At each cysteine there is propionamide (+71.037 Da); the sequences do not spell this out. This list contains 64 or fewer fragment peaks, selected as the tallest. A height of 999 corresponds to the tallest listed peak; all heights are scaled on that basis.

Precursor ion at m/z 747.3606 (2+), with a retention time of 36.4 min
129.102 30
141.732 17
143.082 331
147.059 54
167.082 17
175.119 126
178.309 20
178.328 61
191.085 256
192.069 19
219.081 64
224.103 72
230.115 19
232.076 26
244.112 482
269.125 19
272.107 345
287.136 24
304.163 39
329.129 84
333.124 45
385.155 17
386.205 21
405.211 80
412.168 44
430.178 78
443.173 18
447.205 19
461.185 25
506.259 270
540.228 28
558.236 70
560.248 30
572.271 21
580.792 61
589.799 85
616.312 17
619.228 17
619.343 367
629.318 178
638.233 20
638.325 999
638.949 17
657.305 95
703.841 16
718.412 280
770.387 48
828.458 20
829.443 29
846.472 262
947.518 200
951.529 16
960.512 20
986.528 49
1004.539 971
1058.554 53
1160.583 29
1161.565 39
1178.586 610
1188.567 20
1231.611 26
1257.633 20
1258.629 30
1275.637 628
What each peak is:
y1+ +R	175.119
y2+ +E	304.163
y3+ +T	405.211
y4+ +T	506.259
y5+ +I	619.343
y6+ +V	718.412
y7+ +Q	846.472
y8+ +T	947.518
y9+ +G	1004.539
y10+ +C	1178.586
y10++	589.799
y11+ +P	1275.637
y11++	638.325
y12++ +M	703.841
b2+ +SM	219.081
y2-NH3+	287.136
y7-H2O+	828.458
y7-NH3+	829.443
y9-H2O+	986.528
y10-H2O+	1160.583
y10-NH3+	1161.565
y10-H2O++	580.792
y11-H2O+	1257.633
y11-H2O++	629.318
a2+	191.085
int TQ	230.115
int CG	232.076
int PC-CO	244.112
int PC	272.107
int PCG	329.129
int CGT	333.124
int GTQV	386.205
int PCGT	430.178
int CGTQ	461.185
int PCGTQ	558.236
int PCGTQV	657.305
y11-H2O+ iso1	1258.629
Peptide: SMPCGTQVITTER
Probability: 0.99
Modifications: only the fixed ones
Molecular formula: C60H104N18O22S2
Calculated monoisotopic mass: 1492.7014 Da
Precursor error: +3.5 ppm
Matched intensity: 87%
Bonds covered: 12 of 12
Precursor neutral mass: 1492.707 Da
Stretches of unproven order: none

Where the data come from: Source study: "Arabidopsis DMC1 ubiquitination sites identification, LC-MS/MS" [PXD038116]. Experimental condition: organism: Arabidopsis thaliana; material: recombinant DMC1 protein purified from Escherichia coli; treatment: in vitro ubiquitination assay. The peptides come from proteins digested with trypsin. The peptides were measured on Orbitrap Fusion Lumos.